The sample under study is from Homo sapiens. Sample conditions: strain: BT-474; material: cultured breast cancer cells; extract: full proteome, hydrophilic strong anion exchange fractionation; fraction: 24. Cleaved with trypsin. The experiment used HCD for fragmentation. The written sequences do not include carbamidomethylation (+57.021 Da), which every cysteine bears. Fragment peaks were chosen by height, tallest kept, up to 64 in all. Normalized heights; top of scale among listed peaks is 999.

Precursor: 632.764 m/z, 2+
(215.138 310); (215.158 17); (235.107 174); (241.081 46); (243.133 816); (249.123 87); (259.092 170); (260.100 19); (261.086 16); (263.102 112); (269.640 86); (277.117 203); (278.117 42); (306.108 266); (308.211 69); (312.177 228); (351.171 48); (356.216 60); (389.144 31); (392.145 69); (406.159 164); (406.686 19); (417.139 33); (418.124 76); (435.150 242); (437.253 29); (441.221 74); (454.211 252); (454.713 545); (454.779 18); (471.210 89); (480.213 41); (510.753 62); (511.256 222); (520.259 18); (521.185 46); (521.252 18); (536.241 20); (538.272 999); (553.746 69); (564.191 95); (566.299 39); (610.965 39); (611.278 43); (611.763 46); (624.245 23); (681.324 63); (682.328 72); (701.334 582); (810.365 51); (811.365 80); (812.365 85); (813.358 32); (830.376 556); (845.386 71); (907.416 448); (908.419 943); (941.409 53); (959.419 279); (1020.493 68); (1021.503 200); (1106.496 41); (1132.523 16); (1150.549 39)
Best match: (carb)-DFEEYPEHR
Match confidence: near certain, 99%
Modifications: carbamylation on the N-terminus
Molecular formula: C55H73N15O20
Monoisotopic mass: 1263.5156 Da
Explained intensity: 47%
Source protein: Exportin-1 (XPO1, O14980)
Organism: Homo sapiens
Stretches of unproven order: H8-R9
Ions assigned: 241.081: internal EE-H2O; 249.123: internal FE-CO; 259.092: internal EE; 269.640: y4++; 277.117: internal FE; 306.108: b2; 312.177: y2; 351.171: y5++; 406.159: internal FEE; 406.686: y6-H2O++; 417.139: b3-H2O; 435.150: b3; 441.221: y3; 471.210: y7-H2O++; 480.213: y7++; 520.259: y4-H2O; 538.272: y4; 553.746: y8++; 564.191: b4; 624.245: precursor-NH3++; 701.334: y5; 812.365: y6-H2O; 813.358: y6-NH3; 830.376: y6; 941.409: y7-H2O; 959.419: y7; 1106.496: y8